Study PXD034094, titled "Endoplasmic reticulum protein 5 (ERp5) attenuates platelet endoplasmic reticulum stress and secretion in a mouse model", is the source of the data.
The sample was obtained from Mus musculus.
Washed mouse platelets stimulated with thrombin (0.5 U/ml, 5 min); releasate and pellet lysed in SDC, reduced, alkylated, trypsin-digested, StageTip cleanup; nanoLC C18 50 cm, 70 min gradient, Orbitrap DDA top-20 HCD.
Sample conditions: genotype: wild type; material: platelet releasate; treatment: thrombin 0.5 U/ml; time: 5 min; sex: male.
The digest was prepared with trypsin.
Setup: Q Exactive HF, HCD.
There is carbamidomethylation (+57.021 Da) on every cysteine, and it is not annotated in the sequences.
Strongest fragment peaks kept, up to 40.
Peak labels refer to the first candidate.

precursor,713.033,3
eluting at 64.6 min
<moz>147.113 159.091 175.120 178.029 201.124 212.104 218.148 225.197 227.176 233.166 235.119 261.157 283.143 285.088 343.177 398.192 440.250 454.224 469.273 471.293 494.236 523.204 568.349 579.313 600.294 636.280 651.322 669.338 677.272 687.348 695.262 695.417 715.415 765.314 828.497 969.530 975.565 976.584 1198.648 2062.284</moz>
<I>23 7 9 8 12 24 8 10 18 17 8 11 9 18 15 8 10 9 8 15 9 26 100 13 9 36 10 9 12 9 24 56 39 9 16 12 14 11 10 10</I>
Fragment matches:
ion	m/z
y1	147.11
y4	471.29
y5	568.35
y6	715.42
y7	828.50
y8	975.57
b5	523.20
b6	636.28
b7	765.31
internal-PN	212.10
Candidate sequences: {"CPAPN[-17.0265]LEGGPSVFIFPPNIK": "35%"}
Precursor neutral mass: 2136.077 Da